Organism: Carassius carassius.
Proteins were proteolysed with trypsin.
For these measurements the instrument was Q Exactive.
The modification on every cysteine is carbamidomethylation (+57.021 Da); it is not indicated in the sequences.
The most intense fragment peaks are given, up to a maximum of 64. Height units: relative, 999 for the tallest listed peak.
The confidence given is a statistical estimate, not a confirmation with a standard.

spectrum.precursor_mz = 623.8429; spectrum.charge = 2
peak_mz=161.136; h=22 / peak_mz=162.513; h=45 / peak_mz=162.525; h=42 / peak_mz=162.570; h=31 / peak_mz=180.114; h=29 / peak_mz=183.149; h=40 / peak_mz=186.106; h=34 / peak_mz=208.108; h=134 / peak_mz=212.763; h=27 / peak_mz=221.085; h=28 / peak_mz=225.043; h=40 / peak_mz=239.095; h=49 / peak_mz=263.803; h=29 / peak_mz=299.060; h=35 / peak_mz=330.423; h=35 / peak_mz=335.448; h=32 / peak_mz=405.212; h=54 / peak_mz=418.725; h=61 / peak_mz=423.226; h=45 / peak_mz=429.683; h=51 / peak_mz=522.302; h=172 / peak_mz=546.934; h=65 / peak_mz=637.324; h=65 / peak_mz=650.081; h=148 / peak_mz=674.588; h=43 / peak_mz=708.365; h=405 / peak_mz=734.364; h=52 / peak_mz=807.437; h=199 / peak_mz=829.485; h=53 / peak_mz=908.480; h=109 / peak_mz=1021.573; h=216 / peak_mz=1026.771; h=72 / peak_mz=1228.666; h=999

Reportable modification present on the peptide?
No, there is none to report.

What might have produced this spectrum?
QPITVADFISR
Chance of being right: 99%
Other candidates: none

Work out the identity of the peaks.
b2-H2O+ 208.108
b4-NH3+ 423.226
y4+ 522.302
y5+ 637.324
y6+ 708.365
y7+ 807.437
y8+ 908.480
y9+ 1021.573

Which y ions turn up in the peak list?
y4, y5, y6, y7, y8 and y9.